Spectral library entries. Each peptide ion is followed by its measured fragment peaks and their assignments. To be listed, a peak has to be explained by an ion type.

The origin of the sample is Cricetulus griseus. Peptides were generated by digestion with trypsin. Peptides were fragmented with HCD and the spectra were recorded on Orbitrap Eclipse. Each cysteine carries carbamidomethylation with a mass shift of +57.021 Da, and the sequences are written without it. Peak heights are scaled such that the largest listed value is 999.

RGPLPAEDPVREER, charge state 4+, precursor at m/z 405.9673
BEGIN PEAKS
(141.103, 54) internal PA-CO,
(155.082, 46) internal GP,
(169.097, 56) internal PA,
(173.092, 105) internal AE-CO,
(175.119, 113) y1,
(201.087, 70) internal AE,
(214.130, 546) b2,
(304.162, 153) y2,
(311.183, 120) b3,
(384.705, 73) y6-NH3^2+,
(393.218, 999) y6^2+,
(396.273, 380) a4,
(399.868, 122) y10^3+,
(413.167, 91) internal PAED,
(424.268, 517) b4,
(450.731, 96) y7^2+,
(482.273, 35) internal PVRE,
(515.253, 165) y8^2+,
(550.771, 452) y9^2+,
(599.297, 579) y10^2+,
(768.401, 79) y6-NH3
END PEAKS
Certainty: very strong

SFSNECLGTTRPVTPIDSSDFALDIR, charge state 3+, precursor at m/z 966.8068
BEGIN PEAKS
(159.077, 233) internal GT,
(175.119, 428) y1,
(202.082, 158) internal SN,
(207.113, 704) a2,
(235.108, 288) b2,
(288.204, 821) y2,
(674.843, 229) y12^2+,
(734.420, 277) y6,
(952.002, 207) y17^2+,
(1023.511, 349) y9,
(1031.037, 999) y19^2+,
(1087.578, 592) y20^2+,
(1138.538, 406) y10,
(1167.592, 587) y21^2+,
(1232.113, 279) y22^2+,
(1289.129, 197) y23^2+,
(1332.647, 437) y24^2+,
(1348.675, 418) y12,
(1550.728, 184) b14
END PEAKS
Certainty: very strong

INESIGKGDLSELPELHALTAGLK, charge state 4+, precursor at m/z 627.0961
BEGIN PEAKS
(157.133, 153) internal AL-CO,
(185.128, 92) internal AL,
(211.107, 110) b2-NH3,
(227.102, 102) internal PE,
(228.134, 253) b2,
(244.093, 141) internal NE,
(405.745, 126) y8^2+,
(462.287, 129) y9^2+,
(575.335, 999) y11^2+,
(602.387, 85) y6,
(631.877, 281) y12^2+,
(650.361, 251) y19^3+,
(673.424, 225) y7,
(688.056, 135) y20^3+,
(717.067, 340) y21^3+,
(739.914, 173) y14^2+,
(760.081, 427) y22^3+,
(798.095, 514) y23^3+,
(810.483, 275) y8,
(882.480, 151) y17^2+,
(975.038, 130) y19^2+,
(1149.662, 492) y11,
(1243.615, 105) b12
END PEAKS
Certainty: very strong